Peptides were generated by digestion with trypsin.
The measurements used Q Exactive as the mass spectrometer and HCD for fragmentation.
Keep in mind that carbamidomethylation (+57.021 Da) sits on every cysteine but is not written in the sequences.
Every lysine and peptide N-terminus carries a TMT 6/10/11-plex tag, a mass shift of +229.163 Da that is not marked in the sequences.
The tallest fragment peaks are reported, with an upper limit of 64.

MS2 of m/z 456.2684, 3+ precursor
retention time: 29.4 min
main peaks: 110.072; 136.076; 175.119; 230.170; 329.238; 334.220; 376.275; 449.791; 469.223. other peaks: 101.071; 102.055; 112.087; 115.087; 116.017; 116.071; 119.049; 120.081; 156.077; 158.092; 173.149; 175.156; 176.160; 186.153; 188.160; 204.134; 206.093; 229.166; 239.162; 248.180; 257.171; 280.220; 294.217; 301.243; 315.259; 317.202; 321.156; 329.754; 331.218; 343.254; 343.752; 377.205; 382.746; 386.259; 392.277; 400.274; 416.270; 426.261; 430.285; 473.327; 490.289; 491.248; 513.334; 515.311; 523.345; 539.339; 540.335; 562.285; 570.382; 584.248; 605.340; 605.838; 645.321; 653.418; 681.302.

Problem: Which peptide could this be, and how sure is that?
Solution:
  VKPN(deam)MYR (near certain)

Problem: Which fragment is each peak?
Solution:
m/z 112.087: imm R-NH3
m/z 136.076: imm Y
m/z 158.092: y1-NH3
m/z 175.119: y1
m/z 230.170: cleaved tag
m/z 301.243: a1
m/z 321.156: y2-NH3
m/z 329.238: b1
m/z 343.752: b2²⁺
m/z 392.277: b3²⁺
m/z 449.791: b4²⁺
m/z 469.223: y3
m/z 515.311: b5²⁺
m/z 584.248: y4
m/z 681.302: y5

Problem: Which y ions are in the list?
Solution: y1, y3, y4 and y5.

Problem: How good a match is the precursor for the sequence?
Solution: We calculate m/z 456.2688, so the error is -0.8 ppm.